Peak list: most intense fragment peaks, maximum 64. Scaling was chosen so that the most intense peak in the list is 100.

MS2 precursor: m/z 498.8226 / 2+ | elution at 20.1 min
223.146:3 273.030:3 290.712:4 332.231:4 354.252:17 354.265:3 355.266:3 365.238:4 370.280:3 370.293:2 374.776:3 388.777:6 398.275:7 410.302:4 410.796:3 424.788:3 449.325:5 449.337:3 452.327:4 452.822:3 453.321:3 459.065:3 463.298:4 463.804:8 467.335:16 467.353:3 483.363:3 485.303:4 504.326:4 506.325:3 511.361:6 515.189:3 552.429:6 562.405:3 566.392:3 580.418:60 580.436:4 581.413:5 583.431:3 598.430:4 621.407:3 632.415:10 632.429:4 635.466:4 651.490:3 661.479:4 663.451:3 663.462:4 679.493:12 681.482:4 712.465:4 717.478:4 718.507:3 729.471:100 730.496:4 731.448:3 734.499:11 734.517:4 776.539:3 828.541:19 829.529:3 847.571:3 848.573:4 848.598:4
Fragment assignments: y4 504.33; y5 632.42; y6 729.47; y6^2 365.24; y7 828.54; y8^2 463.30; b6 621.41; b7 734.50; b8 847.57; b7-NH3 717.48; internal-PKK 354.25; internal-KKL 370.28; internal-VPKK 453.32; internal-PKKL 467.34; internal-KKLL 483.36; internal-PKKLL 580.42; internal-PVPKKL 663.45
Interpretation: APVPKKLLM
How sure: secure
Precursor error: +10.5 ppm; Stretches of unproven order: none

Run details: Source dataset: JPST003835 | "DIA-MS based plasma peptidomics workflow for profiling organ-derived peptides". The sample was obtained from Mus musculus. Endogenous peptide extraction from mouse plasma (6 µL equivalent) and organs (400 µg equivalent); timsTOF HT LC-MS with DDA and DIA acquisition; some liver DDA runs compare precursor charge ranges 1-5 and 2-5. Sample conditions: material: liver; extract: endogenous peptide extract. Protease: none. Tandem mass spectra were obtained on timsTOF HT.